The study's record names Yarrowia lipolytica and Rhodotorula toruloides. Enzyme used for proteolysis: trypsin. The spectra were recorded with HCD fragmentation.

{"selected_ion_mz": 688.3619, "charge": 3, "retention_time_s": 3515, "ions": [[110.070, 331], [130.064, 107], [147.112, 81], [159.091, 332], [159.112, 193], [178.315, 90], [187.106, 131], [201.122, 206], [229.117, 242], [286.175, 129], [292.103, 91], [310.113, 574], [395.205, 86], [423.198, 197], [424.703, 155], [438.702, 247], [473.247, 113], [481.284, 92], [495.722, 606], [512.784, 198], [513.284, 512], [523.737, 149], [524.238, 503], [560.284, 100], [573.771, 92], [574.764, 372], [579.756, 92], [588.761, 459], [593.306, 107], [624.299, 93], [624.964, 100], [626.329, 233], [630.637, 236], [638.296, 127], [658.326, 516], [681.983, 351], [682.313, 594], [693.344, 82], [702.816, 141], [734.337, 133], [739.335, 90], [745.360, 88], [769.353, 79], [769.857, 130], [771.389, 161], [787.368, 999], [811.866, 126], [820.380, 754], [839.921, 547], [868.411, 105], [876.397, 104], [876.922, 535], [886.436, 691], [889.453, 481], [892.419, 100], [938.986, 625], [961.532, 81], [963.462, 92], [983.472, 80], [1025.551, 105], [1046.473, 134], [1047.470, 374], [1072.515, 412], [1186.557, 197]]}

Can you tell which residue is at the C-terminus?
Lysine, symbol K.

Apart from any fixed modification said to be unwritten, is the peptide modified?
Reportable modification: yes; N-ethylmaleimide on C16.

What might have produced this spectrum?
SVVVHRPPEVAFIGEC[Nethylmaleimide]AK
Conf.: 99%
Also possible: none

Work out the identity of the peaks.
110.070 (imm H), 147.112 (y1), 159.112 (a2), 187.106 (b2), 201.122 (y2-NH3), 286.175 (b3), 593.306 (y15+++), 626.329 (y16+++), 693.344 (y12++), 745.360 (y6), 771.389 (y13++), 839.921 (y14++), 889.453 (y15++), 892.419 (y7), 938.986 (y16++), 963.462 (y8)